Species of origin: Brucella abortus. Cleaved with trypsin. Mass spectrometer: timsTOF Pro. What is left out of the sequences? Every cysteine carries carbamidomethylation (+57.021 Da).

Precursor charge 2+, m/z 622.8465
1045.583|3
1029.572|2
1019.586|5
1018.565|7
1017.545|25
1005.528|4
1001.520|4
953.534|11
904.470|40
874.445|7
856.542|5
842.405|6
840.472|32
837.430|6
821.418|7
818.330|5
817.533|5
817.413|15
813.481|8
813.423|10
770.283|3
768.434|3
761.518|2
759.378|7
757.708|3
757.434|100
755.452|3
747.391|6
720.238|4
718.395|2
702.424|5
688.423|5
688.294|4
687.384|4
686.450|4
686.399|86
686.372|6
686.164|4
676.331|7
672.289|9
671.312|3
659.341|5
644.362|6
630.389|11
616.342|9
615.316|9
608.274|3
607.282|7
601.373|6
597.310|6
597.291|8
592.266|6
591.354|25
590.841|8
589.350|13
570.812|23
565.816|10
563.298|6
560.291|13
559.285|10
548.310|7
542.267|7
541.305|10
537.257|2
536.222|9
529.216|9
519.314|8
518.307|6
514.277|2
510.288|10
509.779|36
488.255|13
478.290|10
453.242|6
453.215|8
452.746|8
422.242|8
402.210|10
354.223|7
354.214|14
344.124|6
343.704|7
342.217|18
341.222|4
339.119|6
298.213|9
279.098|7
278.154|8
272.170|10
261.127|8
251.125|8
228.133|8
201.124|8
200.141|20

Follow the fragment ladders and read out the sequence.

Precursor m/z 622.8465 at 2+ works out to 1243.678 Da neutral mass.

Reading the y ions from the C-terminus, with water plus a proton (19.018) as the start:
y2 272.170: +253.152 = possibly P + R
y4 518.307: +246.137 = possibly F + V
y5 589.350: +71.043 = A
y6 686.399: +97.049 = P
y7 757.434: +71.035 = A
y8 904.470: +147.036 = M(+15.99)
y9 1017.545: +113.075 = L/I
Remaining mass between the last y ion and MH+: 227.14 = possibly A + R, or L/I + N, or Q + V

b ladder, starting at 1.007 for a proton, read from the N-terminus:
b2 228.133: +227.126 = possibly A + R, or L/I + N, or Q + V
b3 341.222: +113.089 = L/I
b4 488.255: +147.033 = M(+15.99)
b5 559.285: +71.030 = A
b(n) 874.445: +315.160 = an open gap
Interval from the last b ion to the full peptide (MH+ less H2O): 352.23 = an open gap

Between the cleavages of b 874.445 and y 518.307, by the precursor mass: 147.06 = F
Between the cleavages of b 874.445 and y 272.170, by the precursor mass: 99.08 = V

These singly charged ions give only part of the sequence: [gap 227.126]LM[Oxidation]APAFV[gap 253.152]. Mass does not tell L from I, so L stands for either.

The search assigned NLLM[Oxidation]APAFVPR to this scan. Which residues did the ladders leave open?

NL accounts for the 227.126 gap (calc. 227.127).
PR accounts for the 253.152 gap (calc. 253.154).
The peptide's calculated mass is 1243.675 Da.

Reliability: 0.99
Fragment assignments: a2 at 200.141; b2 at 228.133; y2 at 272.170; b3 at 341.222; y6(2+) at 343.704; y3-NH3 at 354.214; y8(2+) at 452.746; b4 at 488.255; y4 at 518.307; b5-NH3 at 542.267; b5 at 559.285; y10(2+) at 565.816; y5 at 589.350; prec-CH4SO(2+) at 590.841; y6 at 686.399; y7 at 757.434; y8-CH4SO at 840.472; b8 at 874.445; y8 at 904.470; y9 at 1017.545